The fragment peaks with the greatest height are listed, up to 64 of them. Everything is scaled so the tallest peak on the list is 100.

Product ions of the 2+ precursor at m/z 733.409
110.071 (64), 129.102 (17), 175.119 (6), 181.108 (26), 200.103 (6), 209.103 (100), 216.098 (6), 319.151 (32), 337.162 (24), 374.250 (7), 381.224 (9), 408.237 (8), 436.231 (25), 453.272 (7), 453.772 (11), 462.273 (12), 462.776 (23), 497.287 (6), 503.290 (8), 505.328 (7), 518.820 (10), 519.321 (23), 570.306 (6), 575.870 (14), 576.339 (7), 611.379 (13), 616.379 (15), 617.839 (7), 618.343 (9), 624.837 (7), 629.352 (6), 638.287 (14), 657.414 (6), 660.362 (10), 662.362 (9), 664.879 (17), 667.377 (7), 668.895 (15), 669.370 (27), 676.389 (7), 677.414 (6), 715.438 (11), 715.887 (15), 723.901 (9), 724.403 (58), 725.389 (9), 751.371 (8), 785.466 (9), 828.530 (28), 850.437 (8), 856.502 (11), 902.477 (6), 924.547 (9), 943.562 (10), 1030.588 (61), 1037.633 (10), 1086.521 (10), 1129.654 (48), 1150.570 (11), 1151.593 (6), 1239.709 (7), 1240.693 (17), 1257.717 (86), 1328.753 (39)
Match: HAQVSDLVIERAK, high
Modified residues: none | Calculated mass: 1464.8049 Da | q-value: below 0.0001 | Protein match: Transcription termination factor Rho (rho, B2UR37) | Protein's organism: Akkermansia muciniphila | Precursor neutral mass: 1464.803 Da | Residues the ladder does not order: none
Marked peaks: 110.071 -> Imm-H, 129.102 -> y1-H2O, 181.108 -> a2, 200.103 -> internal AQ, 209.103 -> b2, 319.151 -> b3-H2O, 337.162 -> b3, 374.250 -> y3, 408.237 -> a4, 436.231 -> b4, 503.290 -> y4, 616.379 -> y5, 624.837 -> b11^2+, 629.352 -> y11^2+, 638.287 -> b6, 660.362 -> b12^2+, 664.879 -> y12^2+, 715.438 -> y6, 724.403 -> prec-H2O^2+, 751.371 -> b7, 828.530 -> y7, 850.437 -> b8, 943.562 -> y8, 1030.588 -> y9, 1129.654 -> y10, 1239.709 -> y11-H2O, 1240.693 -> y11-NH3, 1257.717 -> y11, 1328.753 -> y12

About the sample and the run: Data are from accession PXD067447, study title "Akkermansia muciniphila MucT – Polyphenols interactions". organism=Akkermansia muciniphila ATCC BAA-835. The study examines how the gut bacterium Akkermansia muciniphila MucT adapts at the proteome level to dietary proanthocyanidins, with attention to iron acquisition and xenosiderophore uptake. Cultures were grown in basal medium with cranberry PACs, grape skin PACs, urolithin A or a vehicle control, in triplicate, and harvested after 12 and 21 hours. Digestion was done with trypsin. The fragmentation method was HCD, and the measurements were made on Orbitrap Exploris 480.